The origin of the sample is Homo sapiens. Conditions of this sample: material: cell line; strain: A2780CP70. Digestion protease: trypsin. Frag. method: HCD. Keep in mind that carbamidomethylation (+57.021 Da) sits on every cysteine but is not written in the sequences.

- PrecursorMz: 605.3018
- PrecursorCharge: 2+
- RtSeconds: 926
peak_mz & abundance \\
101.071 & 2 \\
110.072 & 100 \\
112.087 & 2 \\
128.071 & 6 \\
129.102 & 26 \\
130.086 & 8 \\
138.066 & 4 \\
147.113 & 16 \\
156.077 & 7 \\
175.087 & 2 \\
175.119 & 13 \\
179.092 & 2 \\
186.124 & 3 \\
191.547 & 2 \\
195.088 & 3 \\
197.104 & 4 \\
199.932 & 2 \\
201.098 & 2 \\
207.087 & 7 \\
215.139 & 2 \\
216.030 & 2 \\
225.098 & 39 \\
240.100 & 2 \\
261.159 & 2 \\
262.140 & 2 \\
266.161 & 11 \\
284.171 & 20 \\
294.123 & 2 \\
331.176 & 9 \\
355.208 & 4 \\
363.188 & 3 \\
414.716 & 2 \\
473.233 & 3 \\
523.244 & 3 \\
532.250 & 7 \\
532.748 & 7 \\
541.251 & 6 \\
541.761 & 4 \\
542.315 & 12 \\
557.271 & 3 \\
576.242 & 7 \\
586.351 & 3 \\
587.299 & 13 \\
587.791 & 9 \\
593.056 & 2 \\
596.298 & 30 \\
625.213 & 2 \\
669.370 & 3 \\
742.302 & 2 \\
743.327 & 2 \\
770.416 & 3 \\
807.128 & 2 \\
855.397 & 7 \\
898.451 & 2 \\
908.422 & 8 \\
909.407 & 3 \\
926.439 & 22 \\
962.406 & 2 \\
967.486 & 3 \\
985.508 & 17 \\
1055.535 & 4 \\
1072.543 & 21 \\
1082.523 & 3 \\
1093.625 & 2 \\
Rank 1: HSSQTSNLAHK
Reliability: confident
Molecular formula: C49H80N18O18
Calculated monoisotopic mass: 1208.5898 Da
Precursor mass error: -0.6 ppm
Bond coverage: 7 of 10
Species: Homo sapiens
Residues whose order the peaks leave open: S3-Q4, S6-L8
Ions assigned: 110.072 (imm(H)), 225.098 (b2), 596.298 (precursor-H2O²⁺), 129.102 (y1-H2O), 926.439 (b9), 1072.543 (y10), 284.171 (y2), 985.508 (y9), 147.113 (y1), 266.161 (y2-H2O), 130.086 (y1-NH3), 908.422 (b9-H2O), 855.397 (b8), 532.748 (b10²⁺ isotope), 532.250 (b10²⁺), 207.087 (b2-H2O), 355.208 (y3), 197.104 (a2), 770.416 (y7), 523.244 (b10-H2O²⁺), 669.370 (y6), 909.407 (b9-NH3), 967.486 (y9-H2O), 101.071 (imm(Q)), 294.123 (b3-H2O)